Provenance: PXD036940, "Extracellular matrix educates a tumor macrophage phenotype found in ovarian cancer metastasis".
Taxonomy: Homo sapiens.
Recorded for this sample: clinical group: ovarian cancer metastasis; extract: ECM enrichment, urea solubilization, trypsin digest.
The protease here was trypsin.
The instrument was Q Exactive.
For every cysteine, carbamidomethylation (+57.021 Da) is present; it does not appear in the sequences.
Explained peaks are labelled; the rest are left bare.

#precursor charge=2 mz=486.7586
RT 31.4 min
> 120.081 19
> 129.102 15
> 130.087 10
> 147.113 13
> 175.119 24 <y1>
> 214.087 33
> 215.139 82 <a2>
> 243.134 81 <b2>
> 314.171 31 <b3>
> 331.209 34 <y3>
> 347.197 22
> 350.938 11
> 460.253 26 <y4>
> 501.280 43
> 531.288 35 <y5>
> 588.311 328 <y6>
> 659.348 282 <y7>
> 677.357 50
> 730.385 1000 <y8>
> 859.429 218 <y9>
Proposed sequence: LEAAGAEGVR 0.99
Elemental formula: C40H69N13O15; Calculated mass: 971.5036 Da; Error: -1.0 ppm; Matched intensity: 91%; Bond coverage: 8 of 9; Protein match: Chordin (CHRD, Q9H2X0); Taxon: Homo sapiens; Order not shown by the fragments: G8-V9